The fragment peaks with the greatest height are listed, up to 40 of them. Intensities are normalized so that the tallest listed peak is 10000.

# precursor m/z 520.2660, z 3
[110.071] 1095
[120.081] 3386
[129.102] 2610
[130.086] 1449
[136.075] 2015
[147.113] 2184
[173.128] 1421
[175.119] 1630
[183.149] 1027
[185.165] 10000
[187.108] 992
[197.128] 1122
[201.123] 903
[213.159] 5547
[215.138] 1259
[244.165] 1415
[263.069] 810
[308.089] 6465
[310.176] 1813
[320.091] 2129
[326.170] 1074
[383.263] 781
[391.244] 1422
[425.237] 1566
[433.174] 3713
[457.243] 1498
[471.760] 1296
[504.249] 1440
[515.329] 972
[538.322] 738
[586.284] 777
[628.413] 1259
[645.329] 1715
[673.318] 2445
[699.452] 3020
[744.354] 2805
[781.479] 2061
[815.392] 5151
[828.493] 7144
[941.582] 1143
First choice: IVIGM[Oxidation]DVAASEFYK 99%
Mods: oxidation on M5
Mass error: +0.8 ppm
Explained intensity: 56%
Protein: phosphopyruvate hydratase (eno1a, Q6IQP5)
Position in protein: 240-253
Protein's organism: Danio rerio
Peak labels:
m/z 147.113: y1
m/z 310.176: y2
m/z 457.243: y3
m/z 586.284: y4
m/z 673.318: y5
m/z 744.354: y6
m/z 815.392: y7
m/z 213.159: b2
m/z 383.263: b4
m/z 645.329: b6
m/z 129.102: y1-H2O
m/z 130.086: y1-NH3
m/z 185.165: a2
m/z 263.069: M[Oxidation]D internal
m/z 320.091: GM[Oxidation]D internal
m/z 433.174: IGM[Oxidation]D internal
m/z 120.081: F immonium
m/z 136.075: Y immonium
Probably mixed in: VLEALQVLR, charge 2, m/z 520.83; its peaks: y1 175.119, y4 515.329, y5 628.413, y6 699.452, y7 828.493, y8 941.582

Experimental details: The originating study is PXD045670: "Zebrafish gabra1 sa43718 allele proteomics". In terms of species, the sample is from Danio rerio. Conditions of this sample: material: whole brain homogenate. The proteins had been digested by trypsin. The spectra were recorded on Q Exactive.